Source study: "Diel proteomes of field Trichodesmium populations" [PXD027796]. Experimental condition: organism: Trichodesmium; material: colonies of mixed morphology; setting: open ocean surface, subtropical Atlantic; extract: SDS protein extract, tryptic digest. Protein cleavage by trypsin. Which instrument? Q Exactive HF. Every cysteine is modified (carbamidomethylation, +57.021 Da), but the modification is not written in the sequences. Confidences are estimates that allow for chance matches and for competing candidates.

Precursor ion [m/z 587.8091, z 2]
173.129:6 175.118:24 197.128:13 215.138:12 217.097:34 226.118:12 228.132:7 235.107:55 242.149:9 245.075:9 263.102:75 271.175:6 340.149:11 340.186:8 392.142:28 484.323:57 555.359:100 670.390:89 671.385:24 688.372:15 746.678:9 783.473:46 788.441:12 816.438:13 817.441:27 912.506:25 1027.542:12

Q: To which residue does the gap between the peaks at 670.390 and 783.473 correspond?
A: The gap amounts to 113.083; the matching residue is leucine or isoleucine (L/I) at residue mass 113.084.

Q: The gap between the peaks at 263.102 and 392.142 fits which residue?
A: Observed 129.040, residue mass 129.043, matched to glutamate (E).

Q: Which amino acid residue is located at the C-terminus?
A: Arginine (R)

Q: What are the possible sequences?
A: FDELDAPVLR - 98%

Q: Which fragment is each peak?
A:
y1 175.118
y4 484.323
y5 555.359
y6 670.390
y7 783.473
y8 912.506
y9 1027.542
b2 263.102
b3 392.142
y2-17 271.175
a2 235.107
int(PV) 197.128
int(DE) 245.075

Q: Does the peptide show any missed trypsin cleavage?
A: No, none.

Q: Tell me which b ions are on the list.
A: b2 and b3.

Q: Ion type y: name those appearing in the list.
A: y1, y4, y5, y6, y7, y8 and y9.